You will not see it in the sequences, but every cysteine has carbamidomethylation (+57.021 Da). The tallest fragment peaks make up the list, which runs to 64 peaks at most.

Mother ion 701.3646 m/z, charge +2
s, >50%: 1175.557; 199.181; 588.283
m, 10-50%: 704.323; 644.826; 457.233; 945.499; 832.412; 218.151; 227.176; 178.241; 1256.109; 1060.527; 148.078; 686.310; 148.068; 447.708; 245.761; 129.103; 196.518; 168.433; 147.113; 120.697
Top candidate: LIDDLKNNEEAK (99%)
Modifications: none
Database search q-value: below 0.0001
Protein match: Intermediate filament protein ifc-2 (ifc-2, Q21067)
Position in protein: 333-344
Organism: Caenorhabditis elegans
Precursor neutral mass: 1400.715 Da
Labelled peaks:
  1175.56 y10
  199.18 a2
  588.28 y10^2
  704.32 y6
  644.83 y11^2
  457.23 b4
  945.50 y8
  832.41 y7
  218.15 y2
  227.18 b2
  1060.53 y9
  686.31 y6-18
  129.10 y1-18
  147.11 y1

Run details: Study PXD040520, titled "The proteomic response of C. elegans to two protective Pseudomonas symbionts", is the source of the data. Organism of origin: Caenorhabditis elegans. Experimental condition: material: whole body; genotype: wild type; treatment: Escherichia coli OP50 (control); time: 12 h post L4 (young adult); medium: peptone-free medium plates. The digest was prepared with trypsin. The measurements used Orbitrap Fusion Lumos as the mass spectrometer and HCD for fragmentation.